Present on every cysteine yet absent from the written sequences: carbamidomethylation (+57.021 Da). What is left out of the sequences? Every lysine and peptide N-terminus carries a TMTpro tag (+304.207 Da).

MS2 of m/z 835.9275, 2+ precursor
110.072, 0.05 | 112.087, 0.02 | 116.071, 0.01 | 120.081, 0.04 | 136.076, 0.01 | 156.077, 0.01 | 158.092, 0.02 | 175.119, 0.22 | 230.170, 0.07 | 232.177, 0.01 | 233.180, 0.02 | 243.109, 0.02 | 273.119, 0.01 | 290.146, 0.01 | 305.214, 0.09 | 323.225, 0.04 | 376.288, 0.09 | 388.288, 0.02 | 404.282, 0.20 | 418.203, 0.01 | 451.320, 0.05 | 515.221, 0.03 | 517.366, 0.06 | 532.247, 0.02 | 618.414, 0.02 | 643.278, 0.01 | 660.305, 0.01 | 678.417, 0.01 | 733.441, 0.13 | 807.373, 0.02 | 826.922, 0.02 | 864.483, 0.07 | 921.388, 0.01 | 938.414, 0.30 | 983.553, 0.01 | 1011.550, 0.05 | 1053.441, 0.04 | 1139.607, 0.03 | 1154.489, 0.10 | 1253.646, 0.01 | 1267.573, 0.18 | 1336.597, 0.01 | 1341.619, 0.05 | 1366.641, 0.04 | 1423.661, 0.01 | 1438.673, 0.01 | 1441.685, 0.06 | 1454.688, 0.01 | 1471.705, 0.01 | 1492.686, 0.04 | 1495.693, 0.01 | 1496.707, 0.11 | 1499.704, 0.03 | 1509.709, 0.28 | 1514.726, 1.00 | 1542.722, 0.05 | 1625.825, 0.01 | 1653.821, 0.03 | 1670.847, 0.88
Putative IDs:
1. VITDMFQNQDR | 0.99
Modifications: only the fixed ones
Elemental formula: C65[13C]7H116N18[15N]2O23S
Precursor error: -0.8 ppm
Matched intensity: 56%
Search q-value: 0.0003
Protein's organism: Python bivittatus
Observed mass: 1669.840 Da
Peaks accounted for: 112.087 (R-NH3 immonium); 120.081 (F immonium); 158.092 (y1-NH3+); 175.119 (y1+); 273.119 (y2-NH3+); 290.146 (y2+); 305.214 (tag ion); 376.288 (a1+); 404.282 (b1+); 418.203 (y3+); 515.221 (y4-NH3+); 517.366 (b2+); 532.247 (y4+); 618.414 (b3+); 643.278 (y5-NH3+); 660.305 (y5+); 733.441 (b4+); 807.373 (y6+); 826.922 (parent-H2O++); 864.483 (b5+); 921.388 (y7-NH3+); 938.414 (y7+); 983.553 (a6+); 1011.550 (b6+); 1053.441 (y8+); 1139.607 (b7+); 1154.489 (y9+); 1253.646 (b8+); 1267.573 (y10+); 1670.847 (parent+)

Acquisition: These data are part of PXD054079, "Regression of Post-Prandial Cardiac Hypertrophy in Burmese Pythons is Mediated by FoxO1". The biological source of the sample is Python bivittatus. The sample: material: heart ventricle tissue; mixed: pooled feeding timepoints (TMT multiplex). Enzyme: trypsin. The instrument used was Q Exactive HF-X. Charge deconvolution was applied to those fragments whose charge was readable.